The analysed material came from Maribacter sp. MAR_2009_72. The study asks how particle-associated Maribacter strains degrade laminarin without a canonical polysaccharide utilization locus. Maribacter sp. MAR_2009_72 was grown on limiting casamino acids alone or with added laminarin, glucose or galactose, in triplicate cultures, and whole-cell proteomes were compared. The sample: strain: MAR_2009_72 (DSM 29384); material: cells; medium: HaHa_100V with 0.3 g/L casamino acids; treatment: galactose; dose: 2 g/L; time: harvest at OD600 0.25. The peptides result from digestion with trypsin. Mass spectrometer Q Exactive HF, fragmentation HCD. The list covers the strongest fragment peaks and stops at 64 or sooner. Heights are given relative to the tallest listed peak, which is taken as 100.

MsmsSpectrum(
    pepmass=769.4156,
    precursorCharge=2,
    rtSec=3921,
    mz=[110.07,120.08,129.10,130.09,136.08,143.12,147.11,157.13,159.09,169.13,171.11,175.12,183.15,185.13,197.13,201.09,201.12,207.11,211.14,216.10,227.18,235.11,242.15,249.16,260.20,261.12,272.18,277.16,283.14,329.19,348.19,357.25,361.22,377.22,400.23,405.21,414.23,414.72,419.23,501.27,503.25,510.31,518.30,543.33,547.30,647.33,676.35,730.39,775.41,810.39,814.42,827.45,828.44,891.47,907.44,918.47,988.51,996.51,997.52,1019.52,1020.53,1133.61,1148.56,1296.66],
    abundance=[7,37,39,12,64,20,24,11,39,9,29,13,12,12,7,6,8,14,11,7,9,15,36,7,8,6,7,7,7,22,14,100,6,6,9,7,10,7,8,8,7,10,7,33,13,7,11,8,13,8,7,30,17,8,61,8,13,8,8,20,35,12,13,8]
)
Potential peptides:
  AVAYLLPYIEEEK (90%)
Formula: C73H112N14O22
Theoretical neutral mass: 1536.8076 Da
Precursor mass error: +5.9 ppm
Residues whose order the peaks leave open: A1-V2, I9-E10
Assignments: 147.11 -> y1, 647.33 -> y5, 810.39 -> y6, 907.44 -> y7, 1020.53 -> y8, 1296.66 -> y10, 171.11 -> b2, 242.15 -> b3, 405.21 -> b4, 518.30 -> b5, 1133.61 -> b10, 129.10 -> y1-H2O, 130.09 -> y1-NH3, 143.12 -> a2, 377.22 -> a4, 348.19 -> int AYL, 503.25 -> int PYIE, 136.08 -> imm Y